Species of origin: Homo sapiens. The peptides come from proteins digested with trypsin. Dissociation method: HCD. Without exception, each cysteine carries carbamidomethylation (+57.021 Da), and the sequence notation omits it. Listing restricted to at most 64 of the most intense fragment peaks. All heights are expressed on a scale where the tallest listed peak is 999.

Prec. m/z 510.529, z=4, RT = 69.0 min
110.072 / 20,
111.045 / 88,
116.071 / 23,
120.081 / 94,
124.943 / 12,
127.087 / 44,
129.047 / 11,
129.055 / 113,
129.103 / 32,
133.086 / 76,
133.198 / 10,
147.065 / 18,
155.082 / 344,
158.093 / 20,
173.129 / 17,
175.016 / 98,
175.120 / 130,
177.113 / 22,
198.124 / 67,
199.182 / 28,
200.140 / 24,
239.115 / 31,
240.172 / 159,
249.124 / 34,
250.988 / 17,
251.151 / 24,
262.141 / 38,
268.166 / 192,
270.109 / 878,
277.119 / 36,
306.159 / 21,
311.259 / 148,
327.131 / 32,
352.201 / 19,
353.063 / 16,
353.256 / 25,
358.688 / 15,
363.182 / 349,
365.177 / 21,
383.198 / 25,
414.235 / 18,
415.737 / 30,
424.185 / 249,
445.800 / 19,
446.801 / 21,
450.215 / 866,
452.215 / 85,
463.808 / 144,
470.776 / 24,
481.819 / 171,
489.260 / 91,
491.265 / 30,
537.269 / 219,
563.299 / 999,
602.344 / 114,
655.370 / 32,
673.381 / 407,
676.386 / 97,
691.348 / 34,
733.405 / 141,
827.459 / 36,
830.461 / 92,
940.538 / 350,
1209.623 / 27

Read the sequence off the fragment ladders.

In neutral form, the 4+ precursor at m/z 510.529 has a mass of 2038.087 Da.

y-ion series, C-terminus onward, starting at 19.018 (water plus a proton):
y1 175.120: +156.102 = R
y2 306.159: +131.039 = M
y3 363.182: +57.023 = G
y4 450.215: +87.033 = S
y5 563.299: +113.084 = L/I
y6 676.386: +113.087 = L/I
y7 733.405: +57.019 = G
y8 830.461: +97.056 = P
Remaining mass between the last y ion and MH+: 1208.63 = an unassigned stretch

b series read N-terminus first; origin at a proton (1.007):
b2 239.115: +238.108 = a gap that could be H + T
b3 352.201: +113.086 = L/I
b4 489.260: +137.059 = H
b5 602.344: +113.084 = L/I
b6 673.381: +71.037 = A
b8 827.459: +154.078 = a gap that could be G + P
b9 940.538: +113.079 = L/I

b 940.538 plus y 830.461 differs from the neutral mass plus two protons by 269.10 = an unassigned stretch

Combined: [238.108 Da]LHLA[154.078 Da]L[269.10 Da]PGLLSGMR. These steps give only the mass of each gap. Any L could be I.

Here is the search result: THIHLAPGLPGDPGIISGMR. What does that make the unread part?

238.108 = TH (calculated 238.107)
154.078 = PG (calculated 154.074)
269.10 = PGD (calculated 269.101)
Calculated mass 2038.078 Da; observed 2038.087 Da.

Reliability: confident
Peak identities:
imm H 110.072
internal PG-CO 127.087
internal PG 155.082
y1-NH3 158.093
y1 175.120
b2 239.115
internal HI 251.151
internal PGL 268.166
internal PGD 270.109
y2 306.159
internal GDPG 327.131
b3 352.201
y7-NH3^2+ 358.688
y3 363.182
b8^2+ 414.235
y8^2+ 415.737
internal PGDPG 424.185
y4 450.215
b9^2+ 470.776
b4 489.260
internal PGLPGD 537.269
y5 563.299
b5 602.344
b6-H2O 655.370
b6 673.381
y6 676.386
y7 733.405
b8 827.459
y8 830.461
b9 940.538